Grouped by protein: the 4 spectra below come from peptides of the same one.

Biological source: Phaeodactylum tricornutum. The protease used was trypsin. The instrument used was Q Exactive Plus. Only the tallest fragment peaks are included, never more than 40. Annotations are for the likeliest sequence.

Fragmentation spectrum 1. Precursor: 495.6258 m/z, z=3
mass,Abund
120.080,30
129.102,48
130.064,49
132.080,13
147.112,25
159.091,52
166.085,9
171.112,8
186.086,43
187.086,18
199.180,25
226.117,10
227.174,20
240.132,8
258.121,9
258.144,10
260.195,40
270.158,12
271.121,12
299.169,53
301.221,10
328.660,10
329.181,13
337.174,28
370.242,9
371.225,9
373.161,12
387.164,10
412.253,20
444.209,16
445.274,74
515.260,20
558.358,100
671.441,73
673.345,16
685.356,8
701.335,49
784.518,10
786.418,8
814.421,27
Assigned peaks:
- 129.102: y_1-H2O
- 147.112: y_1
- 159.091: imm(W)
- 171.112: LG internal
- 186.086: GQ internal
- 199.180: II-CO internal
- 227.174: II internal
- 240.132: b_2-H2O
- 258.121: AW internal
- 258.144: b_2
- 260.195: y_2
- 299.169: LGQ internal
- 329.181: b_3
- 370.242: y_3-H2O
- 371.225: y_3-NH3
- 373.161: WW internal
- 387.164: EAW internal
- 412.253: ILGQ internal
- 445.274: y_4
- 515.260: b_4
- 558.358: y_5
- 671.441: y_6
- 673.345: a_5
- 701.335: b_5
- 784.518: y_7
- 814.421: b_6
Rank 1: KEAWWIILGQLK (0.99)

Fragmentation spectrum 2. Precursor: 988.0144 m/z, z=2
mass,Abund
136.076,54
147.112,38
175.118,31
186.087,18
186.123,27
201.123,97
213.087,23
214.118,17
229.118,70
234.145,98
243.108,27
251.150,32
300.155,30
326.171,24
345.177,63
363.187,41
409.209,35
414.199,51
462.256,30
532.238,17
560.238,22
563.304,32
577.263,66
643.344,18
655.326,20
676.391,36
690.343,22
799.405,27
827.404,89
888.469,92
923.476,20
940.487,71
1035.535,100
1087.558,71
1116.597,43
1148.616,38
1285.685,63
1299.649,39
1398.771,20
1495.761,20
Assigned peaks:
- 136.076: imm(Y)
- 147.112: y_1
- 186.087: AN internal
- 201.123: a_2
- 213.087: PD internal
- 229.118: b_2
- 234.145: y_2
- 251.150: LH internal
- 300.155: b_3
- 326.171: PDI internal
- 345.177: y_3-H2O
- 363.187: y_3
- 414.199: b_4
- 462.256: y_4
- 560.238: b_5-NH3
- 563.304: y_5
- 577.263: b_5
- 643.344: y_11(2+)
- 655.326: PDITVE internal
- 676.391: y_6
- 690.343: b_6
- 827.404: b_7
- 888.469: y_8
- 940.487: b_8
- 1035.535: y_9
- 1087.558: b_9
- 1148.616: y_10
- 1285.685: y_11
- 1299.649: b_11
- 1398.771: y_12
- 1495.761: b_13-H2O
Rank 1: DIANYLHIFPDITVESK (0.99)

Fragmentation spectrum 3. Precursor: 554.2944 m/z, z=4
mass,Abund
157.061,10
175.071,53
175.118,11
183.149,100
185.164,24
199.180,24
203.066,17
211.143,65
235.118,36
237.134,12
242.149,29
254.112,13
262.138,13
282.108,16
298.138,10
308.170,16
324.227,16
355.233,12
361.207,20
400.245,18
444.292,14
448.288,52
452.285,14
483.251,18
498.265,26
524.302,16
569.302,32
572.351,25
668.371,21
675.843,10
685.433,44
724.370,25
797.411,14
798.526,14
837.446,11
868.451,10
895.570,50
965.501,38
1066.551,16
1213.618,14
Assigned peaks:
- 175.071: a_2
- 203.066: b_2
- 262.138: y_2
- 282.108: b_3-H2O
- 298.138: PAE internal
- 308.170: VAH internal
- 324.227: PLL internal
- 355.233: LLQ internal
- 361.207: y_3
- 452.285: PLLQ internal
- 483.251: y_9(2+)
- 498.265: y_4
- 569.302: y_5
- 668.371: y_6
- 675.843: y_12(2+)
- 724.370: y_13(2+)
- 797.411: y_7
- 868.451: y_8
- 965.501: y_9
- 1066.551: y_10
- 1213.618: y_11
Rank 1: DSPLLQLPHFTPAEVAHVDK (0.99)

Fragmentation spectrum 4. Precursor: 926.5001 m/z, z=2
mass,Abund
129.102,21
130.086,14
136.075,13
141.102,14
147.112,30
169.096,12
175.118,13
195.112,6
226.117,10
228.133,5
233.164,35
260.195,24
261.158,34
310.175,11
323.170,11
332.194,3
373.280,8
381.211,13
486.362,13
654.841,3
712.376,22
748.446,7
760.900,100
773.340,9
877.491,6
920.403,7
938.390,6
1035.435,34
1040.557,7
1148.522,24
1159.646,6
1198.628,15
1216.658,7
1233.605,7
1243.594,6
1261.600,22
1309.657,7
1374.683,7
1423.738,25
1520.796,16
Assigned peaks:
- 129.102: y_1-H2O
- 130.086: y_1-NH3
- 136.075: imm(Y)
- 141.102: AP-CO internal
- 147.112: y_1
- 169.096: AP internal
- 195.112: PP internal
- 226.117: PQ internal
- 233.164: a_2
- 260.195: y_2
- 261.158: b_2
- 323.170: PPQ internal
- 332.194: b_3
- 373.280: y_3
- 486.362: y_4
- 654.841: y_11-H2O(2+)
- 712.376: y_12(2+)
- 760.900: y_13(2+)
- 877.491: y_7
- 1040.557: y_8
- 1198.628: y_10
- 1309.657: y_11-NH3
- 1423.738: y_12
- 1520.796: y_13
Rank 1: FLAPPQGTYEFDLLIK (0.99)

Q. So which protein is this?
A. J domain-containing protein (PHATRDRAFT_27039, B7FXR6).

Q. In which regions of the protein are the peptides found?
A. DSPLLQLPHFTPAEVAHVDK (364-383), DIANYLHIFPDITVESK (415-431), KEAWWIILGQLK (478-489), FLAPPQGTYEFDLLIK (512-527).

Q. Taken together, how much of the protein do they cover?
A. Coverage 10% (65/634 residues).